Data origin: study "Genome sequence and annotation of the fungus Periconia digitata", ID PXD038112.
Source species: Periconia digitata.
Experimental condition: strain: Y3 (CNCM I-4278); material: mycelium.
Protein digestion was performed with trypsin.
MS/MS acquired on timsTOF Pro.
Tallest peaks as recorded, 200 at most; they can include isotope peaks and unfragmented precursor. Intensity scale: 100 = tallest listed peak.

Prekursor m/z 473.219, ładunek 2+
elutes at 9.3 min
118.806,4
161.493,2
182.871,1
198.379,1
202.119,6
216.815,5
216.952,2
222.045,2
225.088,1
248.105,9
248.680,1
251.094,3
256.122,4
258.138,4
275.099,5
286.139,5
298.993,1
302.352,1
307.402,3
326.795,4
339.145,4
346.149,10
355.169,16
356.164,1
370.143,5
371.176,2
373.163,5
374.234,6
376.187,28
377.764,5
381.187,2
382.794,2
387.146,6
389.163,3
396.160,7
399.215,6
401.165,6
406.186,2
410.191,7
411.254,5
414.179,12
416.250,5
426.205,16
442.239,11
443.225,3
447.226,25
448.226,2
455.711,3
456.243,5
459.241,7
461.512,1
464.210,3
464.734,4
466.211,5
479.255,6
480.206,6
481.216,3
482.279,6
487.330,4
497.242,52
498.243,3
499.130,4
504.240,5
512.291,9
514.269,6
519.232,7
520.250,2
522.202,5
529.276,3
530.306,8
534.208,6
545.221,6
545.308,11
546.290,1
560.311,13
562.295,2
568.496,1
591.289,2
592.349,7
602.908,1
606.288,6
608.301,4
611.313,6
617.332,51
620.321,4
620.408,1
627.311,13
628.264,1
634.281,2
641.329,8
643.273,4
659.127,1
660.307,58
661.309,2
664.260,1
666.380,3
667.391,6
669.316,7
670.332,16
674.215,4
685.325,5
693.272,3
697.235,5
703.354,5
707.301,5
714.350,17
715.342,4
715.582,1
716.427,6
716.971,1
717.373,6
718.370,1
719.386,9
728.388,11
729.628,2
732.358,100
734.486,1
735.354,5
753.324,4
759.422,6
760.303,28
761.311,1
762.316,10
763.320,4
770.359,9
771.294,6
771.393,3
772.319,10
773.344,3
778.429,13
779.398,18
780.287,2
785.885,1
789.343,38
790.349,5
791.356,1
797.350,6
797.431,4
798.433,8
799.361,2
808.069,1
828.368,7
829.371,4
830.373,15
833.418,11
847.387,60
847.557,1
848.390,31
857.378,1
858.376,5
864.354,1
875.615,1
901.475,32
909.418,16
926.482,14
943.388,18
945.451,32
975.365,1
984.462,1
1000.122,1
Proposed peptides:
  GVEYAAQAH (secure)
Modified residues: none
Molecular formula: C41H60N12O14
Calculated monoisotopic mass: 944.4352 Da
Backbone bonds with an ion: 5 of 8
Observed mass: 944.423 Da
What each peak is: y_3 +QAH (355.169) | y_4 +A (426.205) | y_5 +A (497.242) | y_6 +Y (660.307) | y_7 +E (789.343) | b_3 +GVE (286.139) | y_6-NH3 (643.273) | y_7-NH3 (772.319) | b_8-NH3 (773.344) | a_3 (258.138) | prec-H2O(2+) (464.210) | y_5 M+1 (498.243) | y_6 M+1 (661.309) | y_7 M+1 (790.349) | y_7 M+2 (791.356)